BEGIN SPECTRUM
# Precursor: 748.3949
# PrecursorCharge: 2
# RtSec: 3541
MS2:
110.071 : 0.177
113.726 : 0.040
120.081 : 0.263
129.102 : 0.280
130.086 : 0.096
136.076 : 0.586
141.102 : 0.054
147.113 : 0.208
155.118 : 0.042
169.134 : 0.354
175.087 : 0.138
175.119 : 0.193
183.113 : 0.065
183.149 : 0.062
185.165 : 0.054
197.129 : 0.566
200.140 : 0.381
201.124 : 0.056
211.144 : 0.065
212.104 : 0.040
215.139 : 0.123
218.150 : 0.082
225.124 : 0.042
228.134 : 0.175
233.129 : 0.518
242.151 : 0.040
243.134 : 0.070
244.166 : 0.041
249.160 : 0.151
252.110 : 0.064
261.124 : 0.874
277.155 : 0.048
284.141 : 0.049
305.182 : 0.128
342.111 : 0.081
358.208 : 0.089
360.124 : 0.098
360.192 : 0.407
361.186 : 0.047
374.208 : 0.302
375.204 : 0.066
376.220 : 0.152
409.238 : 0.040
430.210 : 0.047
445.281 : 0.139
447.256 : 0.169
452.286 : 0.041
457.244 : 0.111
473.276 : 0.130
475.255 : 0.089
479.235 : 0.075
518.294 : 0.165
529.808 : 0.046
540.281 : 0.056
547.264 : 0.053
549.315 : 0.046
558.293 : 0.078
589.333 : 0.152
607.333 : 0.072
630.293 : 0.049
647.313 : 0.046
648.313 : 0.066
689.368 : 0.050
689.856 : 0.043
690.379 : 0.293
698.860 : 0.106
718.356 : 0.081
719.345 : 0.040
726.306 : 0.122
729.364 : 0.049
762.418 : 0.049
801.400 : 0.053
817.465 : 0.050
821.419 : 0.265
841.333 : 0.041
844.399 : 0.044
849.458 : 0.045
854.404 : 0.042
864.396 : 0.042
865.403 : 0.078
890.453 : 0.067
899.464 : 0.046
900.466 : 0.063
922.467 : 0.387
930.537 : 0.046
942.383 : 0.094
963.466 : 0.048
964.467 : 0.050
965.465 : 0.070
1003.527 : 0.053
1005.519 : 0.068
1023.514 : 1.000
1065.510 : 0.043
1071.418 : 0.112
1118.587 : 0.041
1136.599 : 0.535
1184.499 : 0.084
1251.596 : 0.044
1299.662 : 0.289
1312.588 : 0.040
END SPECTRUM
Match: VPYITTMTAAAASAK, confident
PTMs: none
Precursor error: +0.0 ppm
Matched intensity: 67%
Bonds covered: 14 of 14
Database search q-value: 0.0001
Organism: Dehalobacter restrictus
Measured neutral mass: 1494.775 Da
Residues whose order the peaks leave open: none
Ion assignments: 1023.514 = y11; 261.124 = internal PY; 136.076 = imm. Y; 197.129 = b2; 1136.599 = y12; 233.129 = internal PY-CO; 360.192 = b3; 922.467 = y10; 200.140 = y2-H2O; 169.134 = a2; 374.208 = internal PYI; 690.379 = y8; 1299.662 = y13; 129.102 = y1-H2O; 821.419 = y9; 147.113 = y1; 447.256 = y5; 518.294 = y6; 376.220 = y4; 589.333 = y7; 249.160 = internal YI-CO; 445.281 = a4; 473.276 = b4; 305.182 = y3; 215.139 = internal IT; 698.860 = y14++; 130.086 = y1-NH3; 358.208 = y4-H2O; 475.255 = internal PYIT; 218.150 = y2; 201.124 = y2-NH3; 277.155 = internal YI; 689.856 = y14-H2O++; 1118.587 = y12-H2O
Likely interfering peptide: KNHNIPLLQIETDYSDADR [z=3] - 175.119 = y1; 361.186 = y3; 607.333 = b5; 726.306 = y6; 817.465 = b7; 841.333 = y7; 942.383 = y8; 1071.418 = y9

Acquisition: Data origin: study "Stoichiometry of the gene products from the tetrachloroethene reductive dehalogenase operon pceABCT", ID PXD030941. Sample origin: Dehalobacter restrictus. The peptides come from proteins digested with trypsin. Data were collected with HCD fragmentation on Orbitrap Exploris 480.